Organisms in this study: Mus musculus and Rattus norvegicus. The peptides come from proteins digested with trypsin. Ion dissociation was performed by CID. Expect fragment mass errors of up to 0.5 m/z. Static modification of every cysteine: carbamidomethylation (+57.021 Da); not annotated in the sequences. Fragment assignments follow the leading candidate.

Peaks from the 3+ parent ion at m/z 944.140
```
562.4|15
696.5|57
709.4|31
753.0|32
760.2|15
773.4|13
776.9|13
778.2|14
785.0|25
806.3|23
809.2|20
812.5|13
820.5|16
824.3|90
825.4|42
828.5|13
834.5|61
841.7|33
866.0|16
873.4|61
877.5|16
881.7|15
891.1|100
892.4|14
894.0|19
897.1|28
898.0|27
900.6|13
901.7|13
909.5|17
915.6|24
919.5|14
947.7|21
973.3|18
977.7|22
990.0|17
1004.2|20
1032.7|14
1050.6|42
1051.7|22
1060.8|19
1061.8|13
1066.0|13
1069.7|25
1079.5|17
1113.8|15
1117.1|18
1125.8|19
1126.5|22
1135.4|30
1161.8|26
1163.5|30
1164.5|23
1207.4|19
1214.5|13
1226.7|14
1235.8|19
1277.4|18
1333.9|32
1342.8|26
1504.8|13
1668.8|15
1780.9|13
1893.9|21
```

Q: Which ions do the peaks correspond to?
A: y6 at 562.4, b12++ at 696.5, y7 at 709.4, b13++ at 753.0, y8-H2O at 806.3, y8 at 824.3, y8 isotope at 825.4, b14++ at 834.5, b15++ at 891.1, y9-H2O at 919.5, b16++ at 947.7, b17++ at 1004.2, y10 at 1050.6, y10 isotope at 1051.7, y19++ at 1069.7, b19++ at 1135.4, y21++ at 1161.8, y11 or b20++ at 1163.5, b21++ at 1207.4, b22++ at 1235.8, b23-H2O++ at 1277.4, b24-H2O++ at 1333.9, b24++ at 1342.8, b13 at 1504.8, b15 at 1780.9, b16 at 1893.9

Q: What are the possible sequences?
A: VDFFAIEM[+15.9949]LDGHLYLLLDM[+15.9949]GSGTIK 0.98

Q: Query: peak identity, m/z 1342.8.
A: m/z 1342.8 = b24++; the first 24 residues (VDFFAIEMLDGHLYLLLDMGSGTI), charge 2+.

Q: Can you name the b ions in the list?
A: b12, b13, b14, b15, b16, b17, b19, b21, b22 and b24.